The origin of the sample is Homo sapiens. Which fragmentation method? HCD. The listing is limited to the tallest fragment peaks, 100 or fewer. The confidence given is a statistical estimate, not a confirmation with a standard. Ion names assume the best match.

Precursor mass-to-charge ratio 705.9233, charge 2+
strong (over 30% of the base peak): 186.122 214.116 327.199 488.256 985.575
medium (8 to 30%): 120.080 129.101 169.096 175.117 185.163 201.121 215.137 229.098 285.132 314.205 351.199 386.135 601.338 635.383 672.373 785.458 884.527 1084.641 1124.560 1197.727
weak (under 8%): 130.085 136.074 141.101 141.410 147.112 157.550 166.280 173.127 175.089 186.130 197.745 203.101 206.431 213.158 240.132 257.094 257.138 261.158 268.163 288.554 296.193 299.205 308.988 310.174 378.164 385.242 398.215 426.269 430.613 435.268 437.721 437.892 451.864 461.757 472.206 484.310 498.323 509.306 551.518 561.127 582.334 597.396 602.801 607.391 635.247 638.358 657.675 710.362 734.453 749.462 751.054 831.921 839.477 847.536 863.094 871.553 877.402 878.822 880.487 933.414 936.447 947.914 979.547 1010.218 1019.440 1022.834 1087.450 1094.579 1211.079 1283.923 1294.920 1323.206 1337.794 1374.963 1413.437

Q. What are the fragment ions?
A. imm F 120.080 | y1-H2O+ 129.101 | y1-NH3+ 130.085 | y1+ 147.112 | internal VT-CO 173.127 | internal VL-CO 185.163 | a2+ 186.122 | internal VT 201.121 | internal VL 213.158 | b2+ 214.116 | internal HF-CO 257.138 | internal HF 285.132 | internal LVT-H2O 296.193 | a3+ 299.205 | b3-NH3+ 310.174 | internal LVT 314.205 | b3+ 327.199 | y3+ 351.199 | internal TVLA 385.242 | internal IHF 398.215 | b4+ 426.269 | internal LAIH 435.268 | y4+ 488.256 | b5-H2O+ 509.306 | y5+ 601.338 | y6+ 672.373 | y7+ 785.458 | y8+ 884.527 | y9+ 985.575 | y10+ 1084.641 | y11+ 1197.727

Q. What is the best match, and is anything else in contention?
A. NVLVTVLAIHFGK
Confidence: 90%

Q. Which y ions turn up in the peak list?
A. y1, y3, y4, y5, y6, y7, y8, y9, y10 and y11.

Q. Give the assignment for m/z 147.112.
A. Peak at m/z 147.112, assigned y1+: the last residue (K), charge 1+.